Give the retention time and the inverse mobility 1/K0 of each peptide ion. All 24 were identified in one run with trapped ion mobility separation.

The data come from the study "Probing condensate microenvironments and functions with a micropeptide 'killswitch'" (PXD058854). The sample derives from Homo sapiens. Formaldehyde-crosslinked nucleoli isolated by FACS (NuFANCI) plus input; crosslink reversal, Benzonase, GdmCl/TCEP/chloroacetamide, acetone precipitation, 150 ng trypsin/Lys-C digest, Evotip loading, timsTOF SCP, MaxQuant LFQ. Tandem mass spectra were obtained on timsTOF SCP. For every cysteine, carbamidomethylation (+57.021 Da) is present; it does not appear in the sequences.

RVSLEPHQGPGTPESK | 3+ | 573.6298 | 14.6 min | 0.851
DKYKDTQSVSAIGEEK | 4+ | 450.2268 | 16.0 min | 0.773
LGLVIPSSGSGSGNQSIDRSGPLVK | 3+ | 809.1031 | 38.8 min | 0.972
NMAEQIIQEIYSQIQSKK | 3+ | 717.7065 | 61.8 min | 0.972
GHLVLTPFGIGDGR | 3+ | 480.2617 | 41.8 min | 0.770
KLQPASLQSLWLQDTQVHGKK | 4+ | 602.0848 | 37.7 min | 0.835
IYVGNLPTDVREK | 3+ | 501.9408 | 29.6 min | 0.782
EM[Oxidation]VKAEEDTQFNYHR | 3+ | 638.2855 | 17.5 min | 0.904
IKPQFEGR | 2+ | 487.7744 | 14.8 min | 0.824
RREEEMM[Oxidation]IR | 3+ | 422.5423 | 12.2 min | 0.743
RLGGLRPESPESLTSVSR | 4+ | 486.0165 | 27.6 min | 0.835
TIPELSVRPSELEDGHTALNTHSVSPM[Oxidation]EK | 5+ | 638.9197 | 35.5 min | 0.912
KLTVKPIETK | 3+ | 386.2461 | 15.7 min | 0.749
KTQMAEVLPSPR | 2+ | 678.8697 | 25.0 min | 0.990
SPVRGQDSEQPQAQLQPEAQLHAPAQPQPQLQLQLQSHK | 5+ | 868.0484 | 35.7 min | 1.062
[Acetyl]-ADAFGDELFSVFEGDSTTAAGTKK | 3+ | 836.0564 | 61.7 min | 1.080
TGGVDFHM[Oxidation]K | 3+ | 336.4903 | 13.5 min | 0.666
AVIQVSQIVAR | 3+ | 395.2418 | 28.8 min | 0.698
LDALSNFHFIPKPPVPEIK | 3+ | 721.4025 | 48.3 min | 1.066
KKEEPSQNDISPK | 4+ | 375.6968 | 11.3 min | 0.706
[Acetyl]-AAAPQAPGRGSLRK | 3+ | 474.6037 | 15.1 min | 0.787
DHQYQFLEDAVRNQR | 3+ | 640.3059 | 31.9 min | 0.899
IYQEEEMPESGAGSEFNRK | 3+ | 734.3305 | 24.5 min | 0.992
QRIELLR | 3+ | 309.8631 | 23.0 min | 0.671